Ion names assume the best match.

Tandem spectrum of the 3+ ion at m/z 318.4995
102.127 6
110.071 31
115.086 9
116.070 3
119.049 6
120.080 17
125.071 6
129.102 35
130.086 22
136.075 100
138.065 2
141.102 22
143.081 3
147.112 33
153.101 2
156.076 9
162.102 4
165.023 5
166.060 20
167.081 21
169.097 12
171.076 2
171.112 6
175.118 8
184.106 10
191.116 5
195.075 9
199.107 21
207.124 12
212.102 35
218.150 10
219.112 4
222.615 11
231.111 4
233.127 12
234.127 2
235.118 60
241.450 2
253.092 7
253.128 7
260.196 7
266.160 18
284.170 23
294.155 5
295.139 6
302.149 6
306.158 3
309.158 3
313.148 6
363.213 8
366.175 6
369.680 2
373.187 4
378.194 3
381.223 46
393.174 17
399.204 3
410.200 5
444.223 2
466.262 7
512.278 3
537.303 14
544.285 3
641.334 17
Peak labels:
110.071: immonium H
129.102: y1-H2O
130.086: y1-NH3
136.075: immonium Y
147.112: y1
171.112: a2
184.106: PN-CO internal
191.116: y3++
199.107: b2
207.124: PH-CO internal
212.102: PN internal
235.118: PH internal
266.160: y2-H2O
284.170: y2
295.139: b3-H2O
313.148: b3
363.213: y3-H2O
369.680: y6-NH3++
378.194: y6++
381.223: y3
393.174: b4-NH3
410.200: b4
544.285: y4
641.334: y5
First choice: TPNPYPHK (0.99)
Mods: none | Calculated monoisotopic mass: 952.4767 Da | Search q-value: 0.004 | Neutral mass: 952.477 Da | Order not shown by the fragments: T1-P2

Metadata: The sample was obtained from Saccharomycopsis capsularis. Experimental condition: strain: CBS5638; material: cells; treatment: sporulation; time: 24 days; medium: YM agar. The digestion used trypsin. Acquisition was done on Q Exactive. Processing: isotope clusters collapsed and converted to charge 1; other peaks left as measured.